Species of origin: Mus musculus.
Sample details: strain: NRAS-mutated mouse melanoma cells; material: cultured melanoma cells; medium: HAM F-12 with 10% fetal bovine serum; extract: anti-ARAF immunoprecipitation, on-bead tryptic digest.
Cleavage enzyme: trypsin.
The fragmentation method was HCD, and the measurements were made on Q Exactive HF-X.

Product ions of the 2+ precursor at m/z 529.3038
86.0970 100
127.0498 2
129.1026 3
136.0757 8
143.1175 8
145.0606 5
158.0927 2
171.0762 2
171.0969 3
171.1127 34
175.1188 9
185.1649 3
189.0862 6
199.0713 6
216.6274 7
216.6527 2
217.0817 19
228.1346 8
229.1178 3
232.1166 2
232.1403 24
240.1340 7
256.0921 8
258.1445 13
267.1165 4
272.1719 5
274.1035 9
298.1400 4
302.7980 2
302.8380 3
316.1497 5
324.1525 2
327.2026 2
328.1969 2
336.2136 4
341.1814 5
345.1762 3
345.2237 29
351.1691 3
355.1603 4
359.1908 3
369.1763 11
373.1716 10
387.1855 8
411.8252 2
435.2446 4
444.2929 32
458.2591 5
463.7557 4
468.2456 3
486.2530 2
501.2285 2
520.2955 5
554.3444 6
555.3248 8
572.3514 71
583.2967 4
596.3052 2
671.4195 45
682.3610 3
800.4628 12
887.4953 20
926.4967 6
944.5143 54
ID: IGSEVQVLGR (confident, 99%)
Modified residues: none | Elemental formula: C45H80N14O15 | Precursor error: +0.3 ppm | Intensity explained: 89% | Backbone bonds with an ion: 9 of 9 | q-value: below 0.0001 | From protein: HECT domain E3 ubiquitin protein ligase 4 (Hectd4, E9Q2E4) | Position in protein: 2169-2178 | Taxon: Mus musculus | Neutral mass: 1056.593 Da | Order not shown by the fragments: none
Assigned peaks:
- imm(L/I), 86.0970
- int GS-H2O, 127.0498
- a2, 143.1175
- int GS, 145.0606
- y1-NH3, 158.0927
- b2, 171.1127
- y1, 175.1188
- int SE-CO, 189.0862
- int SE-H2O, 199.0713
- int SE, 217.0817
- int VQ, 228.1346
- int EV, 229.1178
- y2, 232.1403
- b3-H2O, 240.1340
- int GSE-H2O, 256.0921
- b3, 258.1445
- int GSE, 274.1035
- int SEV-H2O, 298.1400
- int SEV, 316.1497
- int VQV, 327.2026
- y3-NH3, 328.1969
- y6 2+, 336.2136
- y3, 345.2237
- a4, 359.1908
- b4-H2O, 369.1763
- int GSEV, 373.1716
- b4, 387.1855
- y8-H2O 2+, 435.2446
- y4, 444.2929
- a5, 458.2591
- y9-H2O 2+, 463.7557
- b5-H2O, 468.2456
- b5, 486.2530
- parent-H2O 2+, 520.2955
- y5-NH3, 555.3248
- y5, 572.3514
- b6-H2O, 596.3052
- y6, 671.4195
- y7, 800.4628
- y8, 887.4953
- y9-H2O, 926.4967
- y9, 944.5143